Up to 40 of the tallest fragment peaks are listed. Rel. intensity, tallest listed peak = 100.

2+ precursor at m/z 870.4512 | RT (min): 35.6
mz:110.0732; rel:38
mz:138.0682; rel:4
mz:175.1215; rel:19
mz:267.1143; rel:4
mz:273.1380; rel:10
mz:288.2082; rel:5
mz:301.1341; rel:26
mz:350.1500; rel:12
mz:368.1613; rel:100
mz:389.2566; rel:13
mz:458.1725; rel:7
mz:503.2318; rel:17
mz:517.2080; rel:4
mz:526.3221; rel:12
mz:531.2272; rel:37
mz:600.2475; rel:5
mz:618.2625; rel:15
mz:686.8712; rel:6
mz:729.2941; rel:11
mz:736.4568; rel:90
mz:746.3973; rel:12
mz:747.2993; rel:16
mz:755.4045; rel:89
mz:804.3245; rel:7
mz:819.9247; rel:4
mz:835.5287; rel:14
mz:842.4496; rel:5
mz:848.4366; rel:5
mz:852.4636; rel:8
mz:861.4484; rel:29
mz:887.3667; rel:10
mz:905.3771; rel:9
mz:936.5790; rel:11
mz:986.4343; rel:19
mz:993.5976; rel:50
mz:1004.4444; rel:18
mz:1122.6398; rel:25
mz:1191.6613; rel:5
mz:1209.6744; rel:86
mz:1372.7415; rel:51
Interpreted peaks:
y1: 175.1215
y2: 288.2082
y3: 389.2566
y4: 526.3221
y6: 736.4568
y7: 835.5287
y8: 936.5790
y9: 993.5976
y10: 1122.6398
y11: 1209.6744
y12: 1372.7415
y12++: 686.8712
y13++: 755.4045
y14++: 819.9247
b3: 368.1613
b4: 531.2272
b5: 618.2625
b6: 747.2993
b7: 804.3245
b8: 905.3771
b9: 1004.4444
y11-H2O: 1191.6613
y13-H2O++: 746.3973
b3-H2O: 350.1500
b5-H2O: 600.2475
b6-H2O: 729.2941
b8-H2O: 887.3667
b9-H2O: 986.4343
a4: 503.2318
parent-H2O++: 861.4484
internal-EH: 267.1143
internal-HY-CO: 273.1380
internal-HY: 301.1341
internal-EHYS: 517.2080
H immonium: 110.0732
Ranking: {"TEHYSEGTVPLHTLR": 0.99}
Modified residues: none
Error: +13.8 ppm
Explained intensity: 97%
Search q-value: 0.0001
From protein: Small ribosomal subunit protein uS3 (rpsC, A0A1D2KUI7)
Position in protein: 164-178
Species: Brochothrix thermosphacta

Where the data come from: Sample conditions: material: bacterial cells; medium: meat simulation medium; time: exponential growth phase. The digestion used trypsin. Tandem mass spectra were obtained on Q Exactive HF-X by means of HCD fragmentation.